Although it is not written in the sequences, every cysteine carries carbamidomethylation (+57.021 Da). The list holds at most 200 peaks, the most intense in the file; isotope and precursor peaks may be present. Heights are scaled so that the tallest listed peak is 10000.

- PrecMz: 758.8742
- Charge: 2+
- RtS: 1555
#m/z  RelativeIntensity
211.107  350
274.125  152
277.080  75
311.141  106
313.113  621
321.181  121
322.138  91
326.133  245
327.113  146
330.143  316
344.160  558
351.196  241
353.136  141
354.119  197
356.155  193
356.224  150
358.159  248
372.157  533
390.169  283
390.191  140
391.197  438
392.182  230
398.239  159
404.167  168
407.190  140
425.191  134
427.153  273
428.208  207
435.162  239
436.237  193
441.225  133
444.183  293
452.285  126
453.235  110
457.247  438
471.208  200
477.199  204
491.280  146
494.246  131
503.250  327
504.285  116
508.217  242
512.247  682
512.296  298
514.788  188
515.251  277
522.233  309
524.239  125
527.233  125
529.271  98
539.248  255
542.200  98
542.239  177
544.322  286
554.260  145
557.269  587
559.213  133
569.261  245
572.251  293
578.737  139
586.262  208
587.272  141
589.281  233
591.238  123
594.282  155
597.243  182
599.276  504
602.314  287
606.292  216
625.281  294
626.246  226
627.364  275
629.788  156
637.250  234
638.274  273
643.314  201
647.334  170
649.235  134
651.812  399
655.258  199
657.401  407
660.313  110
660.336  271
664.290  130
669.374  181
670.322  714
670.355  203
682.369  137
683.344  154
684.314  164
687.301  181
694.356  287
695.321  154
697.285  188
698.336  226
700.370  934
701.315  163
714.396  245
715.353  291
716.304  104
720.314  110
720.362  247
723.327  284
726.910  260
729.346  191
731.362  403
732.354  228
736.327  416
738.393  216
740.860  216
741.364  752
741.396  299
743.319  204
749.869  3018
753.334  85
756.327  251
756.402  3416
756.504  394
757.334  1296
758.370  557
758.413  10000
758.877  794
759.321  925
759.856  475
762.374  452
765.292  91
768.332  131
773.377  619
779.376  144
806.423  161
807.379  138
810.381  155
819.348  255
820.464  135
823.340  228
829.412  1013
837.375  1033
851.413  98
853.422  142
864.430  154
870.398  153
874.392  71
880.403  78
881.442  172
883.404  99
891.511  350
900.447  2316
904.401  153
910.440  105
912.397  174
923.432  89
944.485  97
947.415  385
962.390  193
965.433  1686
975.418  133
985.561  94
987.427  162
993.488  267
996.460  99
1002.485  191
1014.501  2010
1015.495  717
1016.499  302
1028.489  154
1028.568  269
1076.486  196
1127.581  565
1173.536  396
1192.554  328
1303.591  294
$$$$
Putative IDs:
#1 EPYLNAESTHVTR | firm
Mods: none | Theoretical neutral mass: 1515.7318 Da | Error: +1.4 ppm | Intensity explained: 22% | Backbone bonds with an ion: 8 of 12 | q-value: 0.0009 | Order not fixed by the main ion series: P2-Y3, H10-R13
Interpreted peaks:
512.296,y4
700.370,y6 +ST
829.412,y7 +E
900.447,y8 +A
1014.501,y9 +N
1127.581,y10 +L
694.356,y12++ +PY
390.169,b3 +EPY
503.250,b4 +L
904.401,b8
682.369,y6-H2O
683.344,y6-NH3
372.157,b3-H2O
599.276,b5-H2O
670.322,b6-H2O
987.427,b9-H2O
749.869,prec-H2O++
758.877,prec++
391.197,int YLN

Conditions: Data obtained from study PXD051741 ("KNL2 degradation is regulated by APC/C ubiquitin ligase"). The specimen is from Arabidopsis thaliana. Sample conditions: extract: IgG bead affinity purification, in-gel tryptic digest. enzyme=trypsin. The measurements were made on maXis.